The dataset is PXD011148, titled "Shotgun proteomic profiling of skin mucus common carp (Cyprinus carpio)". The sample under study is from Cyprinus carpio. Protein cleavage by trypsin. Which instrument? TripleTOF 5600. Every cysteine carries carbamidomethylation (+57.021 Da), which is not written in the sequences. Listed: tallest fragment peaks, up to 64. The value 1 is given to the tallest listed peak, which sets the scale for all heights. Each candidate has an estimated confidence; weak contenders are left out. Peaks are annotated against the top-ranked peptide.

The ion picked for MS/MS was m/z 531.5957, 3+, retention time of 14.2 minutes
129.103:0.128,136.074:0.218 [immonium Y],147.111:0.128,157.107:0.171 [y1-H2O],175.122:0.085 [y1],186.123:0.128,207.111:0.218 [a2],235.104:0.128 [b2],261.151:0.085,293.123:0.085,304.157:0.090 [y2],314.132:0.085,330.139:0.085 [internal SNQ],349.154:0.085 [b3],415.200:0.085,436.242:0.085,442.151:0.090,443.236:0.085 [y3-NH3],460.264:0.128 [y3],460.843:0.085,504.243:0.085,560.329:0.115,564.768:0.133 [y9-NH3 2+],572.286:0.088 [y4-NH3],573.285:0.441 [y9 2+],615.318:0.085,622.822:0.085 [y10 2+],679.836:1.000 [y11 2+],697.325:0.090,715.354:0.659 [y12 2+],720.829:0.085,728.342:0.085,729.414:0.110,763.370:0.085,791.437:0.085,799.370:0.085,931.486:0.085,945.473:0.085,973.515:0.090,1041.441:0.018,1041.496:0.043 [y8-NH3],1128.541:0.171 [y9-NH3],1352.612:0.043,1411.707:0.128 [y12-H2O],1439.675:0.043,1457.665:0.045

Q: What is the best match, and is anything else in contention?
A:
1) YANVSNQLNERER	99%

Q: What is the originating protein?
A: Envoplakin a (A0A8C1P213), residues 713 to 725; the same sequence is also encoded elsewhere (other genes: 3).